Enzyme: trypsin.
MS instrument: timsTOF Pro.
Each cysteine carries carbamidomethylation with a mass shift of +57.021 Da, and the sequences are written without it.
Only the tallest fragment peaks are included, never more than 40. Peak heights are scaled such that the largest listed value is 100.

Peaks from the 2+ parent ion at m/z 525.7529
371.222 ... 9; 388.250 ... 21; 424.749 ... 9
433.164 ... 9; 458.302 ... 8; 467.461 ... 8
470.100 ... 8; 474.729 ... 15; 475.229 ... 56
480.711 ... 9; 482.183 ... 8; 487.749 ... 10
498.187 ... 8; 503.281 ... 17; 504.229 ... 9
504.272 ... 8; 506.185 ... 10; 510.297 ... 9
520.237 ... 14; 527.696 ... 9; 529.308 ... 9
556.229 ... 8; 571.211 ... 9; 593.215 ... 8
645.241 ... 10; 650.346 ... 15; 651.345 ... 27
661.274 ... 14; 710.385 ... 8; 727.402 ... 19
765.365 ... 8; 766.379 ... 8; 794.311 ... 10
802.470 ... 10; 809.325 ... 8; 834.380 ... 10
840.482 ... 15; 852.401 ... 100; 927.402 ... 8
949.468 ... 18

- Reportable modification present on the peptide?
  None to report.

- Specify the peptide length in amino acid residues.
  Its length is 9 residues.

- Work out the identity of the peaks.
  852.401 y7+, 475.229 y8++, 388.250 y3+, 949.468 y8+, 503.281 y4+, 650.346 y5+, 506.185 int(DFDQ), 834.380 y7-H2O+, 645.241 b6-H2O+, 371.222 y3-NH3+, 765.365 y6+

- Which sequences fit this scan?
  * TPSDFDQLK	0.99

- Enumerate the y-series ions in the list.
  y3, y4, y5, y6, y7 and y8.

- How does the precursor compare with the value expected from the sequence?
  Theoretical m/z = 525.7587, thus error = -11.1 ppm.

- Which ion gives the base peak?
  Ion: y7+. m/z: 852.401. Corresponds to the last 7 residues (SDFDQLK), charge 1+.